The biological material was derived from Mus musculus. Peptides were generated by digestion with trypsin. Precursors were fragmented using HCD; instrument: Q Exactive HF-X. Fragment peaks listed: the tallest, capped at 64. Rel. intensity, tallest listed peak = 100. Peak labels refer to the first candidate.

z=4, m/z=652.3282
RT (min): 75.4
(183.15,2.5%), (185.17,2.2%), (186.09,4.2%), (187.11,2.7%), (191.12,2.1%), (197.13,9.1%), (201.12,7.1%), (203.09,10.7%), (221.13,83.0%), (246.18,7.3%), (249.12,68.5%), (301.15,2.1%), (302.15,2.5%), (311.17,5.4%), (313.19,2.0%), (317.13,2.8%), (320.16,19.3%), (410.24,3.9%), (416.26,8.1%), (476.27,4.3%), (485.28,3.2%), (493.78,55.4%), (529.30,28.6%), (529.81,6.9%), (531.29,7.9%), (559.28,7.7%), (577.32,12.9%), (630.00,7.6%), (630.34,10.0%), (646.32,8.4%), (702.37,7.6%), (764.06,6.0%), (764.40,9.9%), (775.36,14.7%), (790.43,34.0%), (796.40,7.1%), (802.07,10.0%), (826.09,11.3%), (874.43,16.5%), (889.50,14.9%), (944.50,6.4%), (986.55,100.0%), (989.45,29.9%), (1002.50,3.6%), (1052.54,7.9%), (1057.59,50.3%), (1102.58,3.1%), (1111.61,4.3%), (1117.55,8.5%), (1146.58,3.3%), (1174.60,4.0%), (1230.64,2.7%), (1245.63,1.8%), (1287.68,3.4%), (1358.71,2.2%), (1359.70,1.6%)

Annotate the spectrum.
203.09: b2 | 301.15: int NSV | 302.15: int GML | 317.13: b3 | 416.26: y3 | 531.29: y4 | 559.28: y9(2+) | 630.00: y16(3+) | 630.34: y16(3+) M+1 | 646.32: y5 | 764.06: y20(3+) | 764.40: y20(3+) M+1 | 775.36: y6 | 802.07: y21(3+) | 874.43: y7 | 944.50: y16(2+) | 989.45: y8 | 1052.54: y18(2+) | 1117.55: y9 | 1230.64: y10 | 1245.63: b12

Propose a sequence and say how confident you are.
* MANSVTDLRVTGMLKDVEDDLQR	99%